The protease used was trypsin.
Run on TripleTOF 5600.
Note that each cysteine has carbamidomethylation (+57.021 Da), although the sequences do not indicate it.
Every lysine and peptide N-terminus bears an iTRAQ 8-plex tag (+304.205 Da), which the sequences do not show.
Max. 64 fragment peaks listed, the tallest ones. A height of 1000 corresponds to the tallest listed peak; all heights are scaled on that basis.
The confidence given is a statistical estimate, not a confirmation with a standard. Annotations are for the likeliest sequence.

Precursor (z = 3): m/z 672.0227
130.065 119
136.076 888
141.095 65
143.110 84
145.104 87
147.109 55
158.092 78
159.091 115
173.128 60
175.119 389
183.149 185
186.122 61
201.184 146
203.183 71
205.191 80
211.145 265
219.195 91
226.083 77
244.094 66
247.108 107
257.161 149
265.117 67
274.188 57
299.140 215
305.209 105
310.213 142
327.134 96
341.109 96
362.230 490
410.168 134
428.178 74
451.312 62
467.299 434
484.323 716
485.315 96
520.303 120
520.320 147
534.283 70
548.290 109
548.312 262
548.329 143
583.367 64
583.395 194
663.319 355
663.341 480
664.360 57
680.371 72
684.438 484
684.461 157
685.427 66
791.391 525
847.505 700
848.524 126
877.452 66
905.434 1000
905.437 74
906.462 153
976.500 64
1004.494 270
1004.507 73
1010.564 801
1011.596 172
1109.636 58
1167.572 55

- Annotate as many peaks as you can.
  175.119 is y1, 274.188 is y2, 484.323 is y4, 583.395 is y5, 684.438 is y6, 847.505 is y7, 1010.564 is y8, 1109.636 is y9, 362.230 is b1, 548.312 is b2, 663.341 is b3, 791.391 is b4, 905.437 is b5, 1004.507 is b6, 1167.572 is b7, 158.092 is y1-NH3, 257.161 is y2-NH3, 467.299 is y4-NH3, 520.320 is a2, 183.149 is PL-CO internal, 211.145 is PL internal, 244.094 is DQ internal, 247.108 is YT-H2O internal, 265.117 is YT internal, 299.140 is YY-CO internal, 310.213 is VPL internal, 327.134 is YY internal, 410.168 is YYT-H2O internal, 428.178 is YYT internal, 136.076 is immonium Y, 159.091 is immonium W, 305.209 is cleaved tag

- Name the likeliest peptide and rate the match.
  GWDQNVYYTVPLVR
Probability: 0.99

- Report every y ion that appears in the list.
  y1, y2, y4, y5, y6, y7, y8 and y9.

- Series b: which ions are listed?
  b1, b2, b3, b4, b5, b6 and b7.